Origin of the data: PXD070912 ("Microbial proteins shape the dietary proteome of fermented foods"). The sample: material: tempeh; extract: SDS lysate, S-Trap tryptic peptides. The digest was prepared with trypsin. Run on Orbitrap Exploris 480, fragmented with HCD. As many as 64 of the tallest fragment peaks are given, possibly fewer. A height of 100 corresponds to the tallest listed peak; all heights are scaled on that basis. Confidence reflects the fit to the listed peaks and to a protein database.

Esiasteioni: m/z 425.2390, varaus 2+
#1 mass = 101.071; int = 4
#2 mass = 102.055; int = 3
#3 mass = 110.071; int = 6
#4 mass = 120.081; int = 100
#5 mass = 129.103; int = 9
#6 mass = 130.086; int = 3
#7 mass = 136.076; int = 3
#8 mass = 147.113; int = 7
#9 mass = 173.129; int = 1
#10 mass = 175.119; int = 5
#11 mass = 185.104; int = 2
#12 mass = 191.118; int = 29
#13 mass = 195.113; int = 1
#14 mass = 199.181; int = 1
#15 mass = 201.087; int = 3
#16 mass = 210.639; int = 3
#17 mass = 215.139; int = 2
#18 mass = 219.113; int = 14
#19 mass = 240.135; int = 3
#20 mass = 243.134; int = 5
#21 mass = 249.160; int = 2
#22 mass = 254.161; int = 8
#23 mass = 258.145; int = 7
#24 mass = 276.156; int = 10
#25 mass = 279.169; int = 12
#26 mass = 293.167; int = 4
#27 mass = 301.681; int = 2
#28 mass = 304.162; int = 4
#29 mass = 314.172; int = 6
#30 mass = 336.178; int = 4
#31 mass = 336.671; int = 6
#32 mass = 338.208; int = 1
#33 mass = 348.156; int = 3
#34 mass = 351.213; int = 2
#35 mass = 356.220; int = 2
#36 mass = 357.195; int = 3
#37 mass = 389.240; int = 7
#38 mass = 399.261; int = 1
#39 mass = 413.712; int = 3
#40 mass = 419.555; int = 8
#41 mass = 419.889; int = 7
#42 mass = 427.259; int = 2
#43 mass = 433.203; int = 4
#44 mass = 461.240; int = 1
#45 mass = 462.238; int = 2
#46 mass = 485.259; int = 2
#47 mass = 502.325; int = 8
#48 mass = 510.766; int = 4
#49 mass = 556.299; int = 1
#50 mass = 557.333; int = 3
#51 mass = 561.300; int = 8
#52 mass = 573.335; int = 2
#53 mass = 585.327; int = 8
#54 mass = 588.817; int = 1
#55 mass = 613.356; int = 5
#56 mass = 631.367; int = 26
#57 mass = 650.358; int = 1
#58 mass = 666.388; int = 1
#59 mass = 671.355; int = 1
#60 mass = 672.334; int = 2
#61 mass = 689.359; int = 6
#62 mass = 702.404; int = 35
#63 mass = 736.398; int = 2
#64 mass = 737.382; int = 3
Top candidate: FAEILEK, probability 50%; FAELLEK, probability 50%
Precursor neutral mass: 848.463 Da
What each peak is (first sequence):
- imm. E, 102.055
- imm. F, 120.081
- y1-H2O, 129.103
- y1-NH3, 130.086
- y1, 147.113
- a2, 191.118
- int. AE, 201.087
- int. EI-CO, 215.139
- b2, 219.113
- int. EI, 243.134
- y2-H2O, 258.145
- y2, 276.156
- int. AEI, 314.172
- int. EIL-H2O, 338.208
- b3, 348.156
- int. EIL, 356.220
- y3, 389.240
- int. AEIL, 427.259
- b4, 461.240
- int. EILE, 485.259
- y4, 502.325
- y5-H2O, 613.356
- y5, 631.367
- y6, 702.404